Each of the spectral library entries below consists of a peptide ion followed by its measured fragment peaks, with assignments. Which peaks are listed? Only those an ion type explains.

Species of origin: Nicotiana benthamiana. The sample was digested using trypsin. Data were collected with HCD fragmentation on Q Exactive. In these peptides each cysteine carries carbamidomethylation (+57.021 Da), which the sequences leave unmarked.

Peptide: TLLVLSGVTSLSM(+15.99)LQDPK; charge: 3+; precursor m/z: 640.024
173.128 = 1276 int LS-CO
185.165 = 2944 int LV-CO
187.144 = 10000 a2
197.128 = 1222 b2-H2O
201.123 = 1781 int LS
213.159 = 2290 int LV
215.139 = 7466 b2
226.154 = 938 y2-H2O
235.073 = 804 int SM(+15.99)
240.134 = 646 int LSG-H2O
244.165 = 7700 y2
258.144 = 648 int LSG
328.222 = 3057 b3
341.183 = 586 y3-H2O
357.175 = 612 int LQD
359.193 = 1294 y3
427.292 = 1170 b4
487.251 = 1082 y4
600.337 = 1794 y5
684.427 = 694 b7
747.370 = 1093 y6
770.404 = 2454 y7-CH4SO
783.500 = 761 b8
834.399 = 4998 y7
947.482 = 1165 y8
1034.515 = 1669 y9
1071.572 = 978 y10-CH4SO
1135.557 = 1837 y10
Conf.: near certain